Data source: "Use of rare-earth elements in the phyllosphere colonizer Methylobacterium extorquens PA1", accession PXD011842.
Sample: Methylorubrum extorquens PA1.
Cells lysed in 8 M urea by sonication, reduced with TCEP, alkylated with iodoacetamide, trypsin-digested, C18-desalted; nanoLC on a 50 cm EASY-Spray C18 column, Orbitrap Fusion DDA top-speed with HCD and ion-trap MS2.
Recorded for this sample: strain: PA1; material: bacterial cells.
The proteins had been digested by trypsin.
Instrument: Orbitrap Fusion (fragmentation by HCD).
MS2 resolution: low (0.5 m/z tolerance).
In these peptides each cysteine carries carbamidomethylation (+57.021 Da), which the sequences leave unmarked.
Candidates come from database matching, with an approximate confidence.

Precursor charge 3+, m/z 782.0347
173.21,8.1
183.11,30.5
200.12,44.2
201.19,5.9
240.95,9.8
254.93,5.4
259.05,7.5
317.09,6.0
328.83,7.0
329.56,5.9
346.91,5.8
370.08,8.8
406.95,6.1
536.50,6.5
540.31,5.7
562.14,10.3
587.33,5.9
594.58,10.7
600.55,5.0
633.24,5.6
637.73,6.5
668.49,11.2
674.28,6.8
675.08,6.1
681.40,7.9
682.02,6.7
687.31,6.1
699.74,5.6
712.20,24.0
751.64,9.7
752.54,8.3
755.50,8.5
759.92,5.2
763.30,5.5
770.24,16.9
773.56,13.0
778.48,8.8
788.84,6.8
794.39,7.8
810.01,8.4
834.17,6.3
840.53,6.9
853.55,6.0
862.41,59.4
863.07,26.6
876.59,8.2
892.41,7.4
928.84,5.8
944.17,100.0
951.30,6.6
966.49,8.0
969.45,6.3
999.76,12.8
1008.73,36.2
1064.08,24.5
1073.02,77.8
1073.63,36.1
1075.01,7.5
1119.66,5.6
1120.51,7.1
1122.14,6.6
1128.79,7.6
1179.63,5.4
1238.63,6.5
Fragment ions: b2-17 at 183.11; b2 at 200.12; y11(2+) at 594.58; y12(2+) at 668.49; y13(2+) at 712.20; y7-17 at 755.50; y15(2+) at 834.17; y16(2+) at 862.41; y17(2+) at 944.17; y18(2+) at 1008.73; y19-18(2+) at 1064.08; y19(2+) at 1073.02
Peptide call: AQEEYGEDSFTAMIGAEAIRR - probable
Modifications: none
Molecular formula: C99H154N28O36S
Monoisotopic mass: 2343.0801 Da
Error: +0.9 ppm
Backbone bonds with an ion: 8 of 20
Protein match: DNA-directed RNA polymerase subunit beta' (rpoC, A9W8N9)
Organism: Methylorubrum extorquens